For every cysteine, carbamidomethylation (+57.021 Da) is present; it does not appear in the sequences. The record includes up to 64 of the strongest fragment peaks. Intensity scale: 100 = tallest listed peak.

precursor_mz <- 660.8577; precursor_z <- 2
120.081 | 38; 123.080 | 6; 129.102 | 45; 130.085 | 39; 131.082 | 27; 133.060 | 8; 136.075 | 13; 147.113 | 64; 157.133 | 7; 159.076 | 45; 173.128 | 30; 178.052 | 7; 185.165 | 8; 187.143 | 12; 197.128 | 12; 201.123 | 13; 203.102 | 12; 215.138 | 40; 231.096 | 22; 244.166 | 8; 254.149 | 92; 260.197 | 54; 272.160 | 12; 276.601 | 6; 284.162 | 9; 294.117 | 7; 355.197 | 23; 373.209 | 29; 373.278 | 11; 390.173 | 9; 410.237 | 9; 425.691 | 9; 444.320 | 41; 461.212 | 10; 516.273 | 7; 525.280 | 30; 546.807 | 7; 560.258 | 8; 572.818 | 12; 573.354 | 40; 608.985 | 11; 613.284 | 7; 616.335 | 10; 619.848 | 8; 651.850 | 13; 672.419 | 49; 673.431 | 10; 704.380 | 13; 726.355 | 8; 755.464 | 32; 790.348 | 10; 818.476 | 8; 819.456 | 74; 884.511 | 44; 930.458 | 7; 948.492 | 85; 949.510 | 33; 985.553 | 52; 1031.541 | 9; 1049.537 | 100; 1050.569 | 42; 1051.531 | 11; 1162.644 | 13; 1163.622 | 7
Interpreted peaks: 147.11 (y1 +K); 260.20 (y2 +L); 373.28 (y3 +I); 444.32 (y4 +A); 573.35 (y5 +E); 672.42 (y6 +V); 819.46 (y7 +M(+15.99)); 410.24 (y7++); 948.49 (y8 +E); 1049.54 (y9 +T); 525.28 (y9++); 1162.64 (y10 +L); 159.08 (b2 +AS); 272.16 (b3 +L); 373.21 (b4 +T); 129.10 (y1-H2O); 130.09 (y1-NH3); 755.46 (y7-CH4SO); 884.51 (y8-CH4SO); 985.55 (y9-CH4SO); 1031.54 (y9-H2O); 516.27 (y9-H2O++); 572.82 (y10-H2O++); 616.34 (y11-H2O++); 254.15 (b3-H2O); 355.20 (b4-H2O); 131.08 (a2); 244.17 (a3); 651.85 (precursor-H2O++); 173.13 (internal SL-CO); 187.14 (internal LT-CO); 197.13 (internal LT-H2O); 201.12 (internal SL); 203.10 (internal TE-CO); 215.14 (internal LT); 231.10 (internal TE)
ID: ASLTEM(+15.99)VEAILK
Match probability: 99%
Modifications: oxidation on M6
Molecular formula: C57H101N13O20S
Matched intensity: 79%
Protein: Malate dehydrogenase (mdh, P49814)
Protein positions: 236-247
Measured neutral mass: 1319.701 Da
Cleavage: one end was not made by the enzyme
Stretches of unproven order: A1-S2

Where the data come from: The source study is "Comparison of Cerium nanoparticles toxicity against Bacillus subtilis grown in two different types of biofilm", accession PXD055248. The origin of the sample is Bacillus subtilis. Sample details: strain: NCIB3610. Proteins were subjected to digestion with trypsin. The spectra were recorded on Q Exactive.